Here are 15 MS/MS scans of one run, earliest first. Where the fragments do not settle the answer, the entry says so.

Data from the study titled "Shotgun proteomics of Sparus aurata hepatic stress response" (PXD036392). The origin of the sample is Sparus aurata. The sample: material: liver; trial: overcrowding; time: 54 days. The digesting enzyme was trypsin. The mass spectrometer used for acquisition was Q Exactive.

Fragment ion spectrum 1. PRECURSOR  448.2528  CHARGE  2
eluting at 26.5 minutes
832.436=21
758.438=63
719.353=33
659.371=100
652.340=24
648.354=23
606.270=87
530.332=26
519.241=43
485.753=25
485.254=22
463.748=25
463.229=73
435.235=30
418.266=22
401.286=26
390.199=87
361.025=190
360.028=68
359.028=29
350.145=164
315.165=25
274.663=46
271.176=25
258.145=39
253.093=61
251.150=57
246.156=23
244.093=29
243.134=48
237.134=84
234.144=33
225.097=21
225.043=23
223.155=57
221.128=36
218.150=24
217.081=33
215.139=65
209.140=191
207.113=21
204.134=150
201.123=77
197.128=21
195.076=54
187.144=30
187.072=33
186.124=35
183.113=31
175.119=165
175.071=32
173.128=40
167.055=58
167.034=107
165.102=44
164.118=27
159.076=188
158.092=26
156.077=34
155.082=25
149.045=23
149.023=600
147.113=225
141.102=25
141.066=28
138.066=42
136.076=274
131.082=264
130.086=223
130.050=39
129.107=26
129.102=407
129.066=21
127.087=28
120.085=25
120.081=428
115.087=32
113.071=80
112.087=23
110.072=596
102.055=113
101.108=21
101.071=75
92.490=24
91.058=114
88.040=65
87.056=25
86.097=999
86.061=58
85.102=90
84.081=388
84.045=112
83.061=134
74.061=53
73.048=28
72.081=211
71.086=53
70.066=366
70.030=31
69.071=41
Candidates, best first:
* HVEELLR: 0.70
Identified fragments: 72.081 (immonium V); 84.045 (immonium E-18); 86.097 (immonium L/I); 102.055 (immonium E); 110.072 (immonium H); 112.087 (immonium R-17); 158.092 (y1-17); 175.119 (y1); 209.140 (a2); 237.134 (b2); 271.176 (y2-17); 401.286 (y3); 530.332 (y4); 659.371 (y5); 758.438 (y6)
Likely interfering peptide: ASPDHIISEGEGK [z=3] - 147.113 (y1); 159.076 (b2); 204.134 (y2); 390.199 (y4); 519.241 (y5); 606.270 (y6); 719.353 (y7); 832.436 (y8)

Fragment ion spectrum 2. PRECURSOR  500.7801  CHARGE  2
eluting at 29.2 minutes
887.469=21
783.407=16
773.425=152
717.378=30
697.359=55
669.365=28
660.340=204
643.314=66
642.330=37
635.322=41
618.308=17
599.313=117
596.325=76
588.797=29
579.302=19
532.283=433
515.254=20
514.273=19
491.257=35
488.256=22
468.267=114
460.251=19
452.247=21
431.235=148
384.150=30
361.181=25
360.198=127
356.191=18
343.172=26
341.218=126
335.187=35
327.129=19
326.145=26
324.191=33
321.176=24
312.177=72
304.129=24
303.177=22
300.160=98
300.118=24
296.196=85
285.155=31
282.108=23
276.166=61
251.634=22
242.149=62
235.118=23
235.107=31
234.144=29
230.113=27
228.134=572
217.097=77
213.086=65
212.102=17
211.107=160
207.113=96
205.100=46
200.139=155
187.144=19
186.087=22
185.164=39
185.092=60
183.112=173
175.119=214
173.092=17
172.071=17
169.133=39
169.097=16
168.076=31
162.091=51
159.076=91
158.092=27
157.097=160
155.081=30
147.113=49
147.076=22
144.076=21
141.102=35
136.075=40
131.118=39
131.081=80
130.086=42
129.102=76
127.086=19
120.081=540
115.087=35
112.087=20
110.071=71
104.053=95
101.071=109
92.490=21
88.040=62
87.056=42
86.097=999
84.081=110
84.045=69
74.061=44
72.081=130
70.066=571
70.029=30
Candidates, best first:
* QVQKGVGER: 0.35
Identified fragments: 72.081 (immonium V); 84.045 (immonium E-18); 84.081 (immonium K-17); 101.071 (a1); 112.087 (immonium R-17); 158.092 (y1-17); 175.119 (y1); 200.139 (a2); 211.107 (b2-17); 228.134 (b2); 312.177 (b6-17(2+)); 343.172 (y3-18); 356.191 (b3); 361.181 (y3); 460.251 (y4); 773.425 (y7)

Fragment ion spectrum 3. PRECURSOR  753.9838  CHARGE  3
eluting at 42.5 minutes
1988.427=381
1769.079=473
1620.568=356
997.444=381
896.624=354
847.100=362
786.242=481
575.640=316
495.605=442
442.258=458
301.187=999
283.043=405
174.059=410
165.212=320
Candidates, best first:
* [Acetyl]-MEGDGSQATSGSLNDSQHDPGK: 0.60
Identified fragments: 174.059 (b1); 301.187 (y3); 997.444 (y9)

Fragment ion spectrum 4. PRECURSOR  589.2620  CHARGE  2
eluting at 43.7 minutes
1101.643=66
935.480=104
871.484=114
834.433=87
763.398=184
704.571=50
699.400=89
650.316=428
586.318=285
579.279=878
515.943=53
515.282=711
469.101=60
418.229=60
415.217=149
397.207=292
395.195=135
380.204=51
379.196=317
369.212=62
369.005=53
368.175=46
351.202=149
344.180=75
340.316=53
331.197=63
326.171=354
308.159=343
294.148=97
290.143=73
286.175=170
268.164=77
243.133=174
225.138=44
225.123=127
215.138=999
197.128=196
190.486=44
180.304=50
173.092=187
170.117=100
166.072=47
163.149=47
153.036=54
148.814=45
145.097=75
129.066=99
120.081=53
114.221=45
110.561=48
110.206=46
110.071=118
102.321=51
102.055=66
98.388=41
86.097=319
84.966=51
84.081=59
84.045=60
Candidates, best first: unassigned
Seems to contain ions of: EITALAPSTM[Oxidation]K [z=2] - 243.133 (b2); 294.148 (y2); 344.180 (b3); 395.195 (y3); 415.217 (b4); 579.279 (y5); 650.316 (y6); 763.398 (y7); 935.480 (y9)

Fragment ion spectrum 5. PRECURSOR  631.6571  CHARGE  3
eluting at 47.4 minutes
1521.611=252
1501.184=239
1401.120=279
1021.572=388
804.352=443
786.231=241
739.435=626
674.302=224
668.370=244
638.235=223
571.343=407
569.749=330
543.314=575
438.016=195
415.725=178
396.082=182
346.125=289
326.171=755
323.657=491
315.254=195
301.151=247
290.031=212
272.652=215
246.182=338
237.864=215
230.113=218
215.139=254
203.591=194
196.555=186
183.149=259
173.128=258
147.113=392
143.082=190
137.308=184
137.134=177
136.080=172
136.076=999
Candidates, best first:
* AAHEAGHYTAEIAPIDVK: 0.75
Identified fragments: 136.076 (immonium Y); 143.082 (b2); 147.113 (y1); 246.182 (y2); 326.171 (int(PID)); 569.749 (b11(2+)); 571.343 (y5); 674.302 (b7)

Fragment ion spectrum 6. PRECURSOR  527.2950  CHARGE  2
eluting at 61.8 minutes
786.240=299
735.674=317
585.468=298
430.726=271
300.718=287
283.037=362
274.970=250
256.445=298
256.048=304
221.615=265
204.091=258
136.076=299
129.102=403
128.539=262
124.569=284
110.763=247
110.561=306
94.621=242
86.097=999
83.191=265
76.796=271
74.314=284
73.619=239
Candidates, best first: no peptide assigned

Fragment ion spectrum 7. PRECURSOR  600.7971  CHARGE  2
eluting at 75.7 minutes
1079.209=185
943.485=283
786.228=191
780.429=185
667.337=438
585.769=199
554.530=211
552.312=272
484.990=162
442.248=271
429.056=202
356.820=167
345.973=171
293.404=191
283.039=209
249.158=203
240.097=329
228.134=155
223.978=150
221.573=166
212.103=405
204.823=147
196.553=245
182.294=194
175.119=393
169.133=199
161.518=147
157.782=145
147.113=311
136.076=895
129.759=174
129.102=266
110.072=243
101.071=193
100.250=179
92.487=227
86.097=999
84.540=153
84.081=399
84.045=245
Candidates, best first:
* QEYLDTLYR: 0.90
Identified fragments: 84.045 (immonium E-18); 86.097 (immonium L/I); 101.071 (a1); 136.076 (immonium Y); 175.119 (y1); 240.097 (b2-18); 552.312 (y4); 667.337 (y5); 780.429 (y6); 943.485 (y7)

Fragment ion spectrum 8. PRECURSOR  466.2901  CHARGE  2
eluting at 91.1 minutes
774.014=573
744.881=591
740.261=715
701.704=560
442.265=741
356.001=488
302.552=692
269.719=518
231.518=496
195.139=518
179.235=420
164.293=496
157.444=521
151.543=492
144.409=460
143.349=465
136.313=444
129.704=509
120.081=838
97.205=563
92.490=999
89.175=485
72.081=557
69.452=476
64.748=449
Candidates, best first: unidentified

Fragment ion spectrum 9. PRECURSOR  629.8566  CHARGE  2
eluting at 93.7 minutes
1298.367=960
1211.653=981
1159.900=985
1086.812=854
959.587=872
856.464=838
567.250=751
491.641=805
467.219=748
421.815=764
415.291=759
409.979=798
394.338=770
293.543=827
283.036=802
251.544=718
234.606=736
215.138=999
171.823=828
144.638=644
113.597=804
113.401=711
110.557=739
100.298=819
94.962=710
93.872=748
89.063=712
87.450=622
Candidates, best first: no peptide assigned

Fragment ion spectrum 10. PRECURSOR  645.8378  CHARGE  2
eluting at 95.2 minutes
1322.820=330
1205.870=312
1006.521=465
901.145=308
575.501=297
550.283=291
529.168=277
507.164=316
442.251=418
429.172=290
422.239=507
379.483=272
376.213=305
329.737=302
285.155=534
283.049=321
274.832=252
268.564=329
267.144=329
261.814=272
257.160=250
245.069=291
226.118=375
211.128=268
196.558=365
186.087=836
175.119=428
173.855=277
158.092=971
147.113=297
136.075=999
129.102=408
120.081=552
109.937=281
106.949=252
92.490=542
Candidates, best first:
* NAVNVEELFQK: 0.70
Identified fragments: 120.081 (immonium F); 129.102 (y1-18); 147.113 (y1); 158.092 (a2); 186.087 (b2); 257.160 (a3); 267.144 (b3-18); 285.155 (b3); 422.239 (y3); 1006.521 (y8)

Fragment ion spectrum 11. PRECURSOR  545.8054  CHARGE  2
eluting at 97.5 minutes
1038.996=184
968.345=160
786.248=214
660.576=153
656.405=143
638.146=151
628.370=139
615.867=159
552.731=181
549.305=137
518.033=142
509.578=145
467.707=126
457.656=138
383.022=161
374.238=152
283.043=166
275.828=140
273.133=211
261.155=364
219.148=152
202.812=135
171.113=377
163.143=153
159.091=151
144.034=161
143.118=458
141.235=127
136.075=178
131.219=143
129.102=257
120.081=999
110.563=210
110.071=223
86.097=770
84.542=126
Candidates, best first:
* VAFVNWINK: 0.30
Identified fragments: 86.097 (immonium L/I); 120.081 (immonium F); 129.102 (y1-18); 143.118 (a2); 159.091 (immonium W); 171.113 (b2); 261.155 (y2); 374.238 (y3)

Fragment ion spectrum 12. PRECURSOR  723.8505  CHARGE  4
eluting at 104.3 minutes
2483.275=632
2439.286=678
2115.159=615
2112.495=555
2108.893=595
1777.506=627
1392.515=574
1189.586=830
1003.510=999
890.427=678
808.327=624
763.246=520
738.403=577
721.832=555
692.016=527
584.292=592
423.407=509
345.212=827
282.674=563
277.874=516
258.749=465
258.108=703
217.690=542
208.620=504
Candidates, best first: unknown

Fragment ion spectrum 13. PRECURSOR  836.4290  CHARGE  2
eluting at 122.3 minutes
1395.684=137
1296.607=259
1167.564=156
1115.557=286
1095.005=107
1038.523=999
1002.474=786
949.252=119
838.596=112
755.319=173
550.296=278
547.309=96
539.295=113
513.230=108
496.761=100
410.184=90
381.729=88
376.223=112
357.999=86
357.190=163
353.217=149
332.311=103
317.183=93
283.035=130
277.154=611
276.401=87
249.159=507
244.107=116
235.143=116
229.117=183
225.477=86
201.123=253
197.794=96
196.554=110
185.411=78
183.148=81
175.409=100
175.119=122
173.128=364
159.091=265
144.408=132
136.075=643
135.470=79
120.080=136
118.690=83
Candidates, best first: no reliable match

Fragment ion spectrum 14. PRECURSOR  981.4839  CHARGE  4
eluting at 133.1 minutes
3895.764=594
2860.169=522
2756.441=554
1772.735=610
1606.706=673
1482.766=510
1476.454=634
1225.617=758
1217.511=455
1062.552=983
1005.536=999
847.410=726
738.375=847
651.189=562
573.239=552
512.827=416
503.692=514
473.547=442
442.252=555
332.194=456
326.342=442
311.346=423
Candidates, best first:
* YNGTHIPESPLQFYVNHASSPSVTAYGPGLSYGVANK: 0.60
Identified fragments: 332.194 (y3); 573.239 (b5); 738.375 (y7); 1005.536 (y10); 1062.552 (y11); 1225.617 (y12)

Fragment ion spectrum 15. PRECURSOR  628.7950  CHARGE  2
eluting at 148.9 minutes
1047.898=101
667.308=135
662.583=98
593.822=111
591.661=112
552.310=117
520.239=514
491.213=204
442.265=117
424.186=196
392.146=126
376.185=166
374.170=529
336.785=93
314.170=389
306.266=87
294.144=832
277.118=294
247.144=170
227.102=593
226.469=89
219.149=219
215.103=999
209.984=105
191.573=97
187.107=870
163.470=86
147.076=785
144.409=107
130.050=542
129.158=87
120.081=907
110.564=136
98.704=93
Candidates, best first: unidentified